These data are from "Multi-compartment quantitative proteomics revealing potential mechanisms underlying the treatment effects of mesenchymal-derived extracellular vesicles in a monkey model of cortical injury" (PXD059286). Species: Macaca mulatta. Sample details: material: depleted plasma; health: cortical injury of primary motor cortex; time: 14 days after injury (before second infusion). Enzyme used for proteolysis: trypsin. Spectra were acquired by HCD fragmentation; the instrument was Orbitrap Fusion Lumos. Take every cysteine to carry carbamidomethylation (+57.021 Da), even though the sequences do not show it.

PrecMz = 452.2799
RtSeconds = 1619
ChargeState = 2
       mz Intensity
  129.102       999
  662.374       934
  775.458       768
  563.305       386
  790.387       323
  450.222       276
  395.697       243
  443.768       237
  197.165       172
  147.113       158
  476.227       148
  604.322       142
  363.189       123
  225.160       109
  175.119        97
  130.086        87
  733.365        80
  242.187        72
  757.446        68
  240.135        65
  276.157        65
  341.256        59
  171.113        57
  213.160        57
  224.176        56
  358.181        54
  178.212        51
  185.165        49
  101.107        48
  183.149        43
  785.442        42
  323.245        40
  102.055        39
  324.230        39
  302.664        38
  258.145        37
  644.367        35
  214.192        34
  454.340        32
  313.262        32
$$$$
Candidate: KLVLSSEK
Chance of being right: 99%
Modified residues: none
Elemental formula: C40H74N10O13
Precursor mass error: +1.7 ppm
Share of listed intensity explained: 76%
Backbone bonds with an ion: 7 of 7
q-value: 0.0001
Stretches of unproven order: none
Identified fragments:
ion	m/z
y1-H2O	129.102
y6	662.374
y7	775.458
y5	563.305
y4	450.222
parent-NH3^2	443.768
y1	147.113
y3	363.189
b2-NH3	225.160
y1-NH3	130.086
b2	242.187
b7	757.446
y2	276.157
b3	341.256
internal LV	213.160
b2-H2O	224.176
internal LV-CO	185.165
a1	101.107
b3-H2O	323.245
imm(E)	102.055
b3-NH3	324.230
y2-H2O	258.145
y6-H2O	644.367
a2	214.192
b4	454.340
a3	313.262
Probable co-eluting peptide: IGEKWDR (2+, m/z 452.24): b2 171.113, y1 175.119, y3 476.227, y4 604.322, y5 733.365, y6 790.387